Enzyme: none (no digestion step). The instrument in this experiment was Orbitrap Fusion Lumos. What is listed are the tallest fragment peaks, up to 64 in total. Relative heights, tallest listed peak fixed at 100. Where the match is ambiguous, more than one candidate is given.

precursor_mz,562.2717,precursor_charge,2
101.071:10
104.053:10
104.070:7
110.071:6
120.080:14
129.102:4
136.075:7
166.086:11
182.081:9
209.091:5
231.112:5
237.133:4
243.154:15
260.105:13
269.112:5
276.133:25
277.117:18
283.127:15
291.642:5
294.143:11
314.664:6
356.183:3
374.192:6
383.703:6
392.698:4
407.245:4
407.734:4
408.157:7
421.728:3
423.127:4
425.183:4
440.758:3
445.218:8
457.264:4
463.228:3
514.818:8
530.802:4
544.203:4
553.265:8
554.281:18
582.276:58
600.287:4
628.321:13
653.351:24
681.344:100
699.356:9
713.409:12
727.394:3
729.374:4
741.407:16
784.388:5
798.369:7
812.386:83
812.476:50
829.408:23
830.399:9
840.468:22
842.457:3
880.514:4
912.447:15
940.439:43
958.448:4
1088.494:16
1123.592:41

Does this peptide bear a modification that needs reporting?
No, none.

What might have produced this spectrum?
1. EPVHHVMQF 0.99

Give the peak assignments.
y1 (166.086), y2 (294.143), y3 (425.183), y6 (798.369), b4 (463.228), b5 (600.287), b6 (699.356), b7 (830.399), b8 (958.448), y2-H2O (276.133), y2-NH3 (277.117), y3-NH3 (408.157), b2-H2O (209.091), b4-H2O (445.218), b5-H2O (582.276), b5-H2O(2+) (291.642), b6-H2O (681.344), b7-H2O (812.386), b8-H2O (940.439), prec-H2O(2+) (553.265), internal VH (237.133), internal MQ (260.105), internal VHH (374.192), imm Q (101.071), imm M (104.053), imm H (110.071), imm F (120.080)

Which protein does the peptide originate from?
Plexin-D1 (PLXND1, Q9Y4D7, Homo sapiens), residues 517 to 525.

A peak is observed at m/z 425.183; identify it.
m/z 425.183 = y3; the last 3 residues (MQF), charge 1+.